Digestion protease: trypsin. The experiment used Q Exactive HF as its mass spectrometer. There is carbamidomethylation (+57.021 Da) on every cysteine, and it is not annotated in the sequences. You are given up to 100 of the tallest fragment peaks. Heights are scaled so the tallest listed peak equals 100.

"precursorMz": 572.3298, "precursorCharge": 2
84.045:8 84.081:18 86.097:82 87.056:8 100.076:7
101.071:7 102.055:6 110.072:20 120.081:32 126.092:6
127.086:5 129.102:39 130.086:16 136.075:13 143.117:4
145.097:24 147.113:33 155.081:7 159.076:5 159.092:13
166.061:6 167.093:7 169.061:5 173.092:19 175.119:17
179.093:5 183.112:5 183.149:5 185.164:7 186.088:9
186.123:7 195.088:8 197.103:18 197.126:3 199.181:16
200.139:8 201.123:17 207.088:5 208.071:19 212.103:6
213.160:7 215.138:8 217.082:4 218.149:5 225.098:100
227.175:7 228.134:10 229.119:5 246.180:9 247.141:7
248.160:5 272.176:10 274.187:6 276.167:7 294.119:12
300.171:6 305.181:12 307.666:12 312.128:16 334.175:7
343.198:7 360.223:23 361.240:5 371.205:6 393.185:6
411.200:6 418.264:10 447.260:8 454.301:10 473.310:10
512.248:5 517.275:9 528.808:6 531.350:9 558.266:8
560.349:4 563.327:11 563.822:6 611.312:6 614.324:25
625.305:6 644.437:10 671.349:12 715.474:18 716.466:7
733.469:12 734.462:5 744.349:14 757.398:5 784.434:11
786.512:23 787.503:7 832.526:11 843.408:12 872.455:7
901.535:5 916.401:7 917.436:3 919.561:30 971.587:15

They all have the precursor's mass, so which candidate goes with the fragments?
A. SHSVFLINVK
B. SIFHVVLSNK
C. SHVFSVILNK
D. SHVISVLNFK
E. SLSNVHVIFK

Option A.

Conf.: very high
Fragment annotation: Imm-K-17 (84.081), Imm-L/I (86.097), Imm-N (87.056), Imm-H (110.072), Imm-F (120.081), y1-18 (129.102), y1-17 (130.086), y1 (147.113), a2 (197.103), int. LI-28 (199.181), int. IN-28 (200.139), b2-18 (207.088), b2 (225.098), int. LI (227.175), int. IN (228.134), y2 (246.180), b3-18 (294.119), b3 (312.128), int. SVF (334.175), y3-17 (343.198), y3 (360.223), b4-18 (393.185), b4 (411.200), int. SVFL (447.260), y4 (473.310), y9^2 (528.808), b5 (558.266), parent-18^2 (563.327), parent-17^2 (563.822), b6 (671.349), y6 (733.469), b7 (784.434), y7 (832.526), y8 (919.561)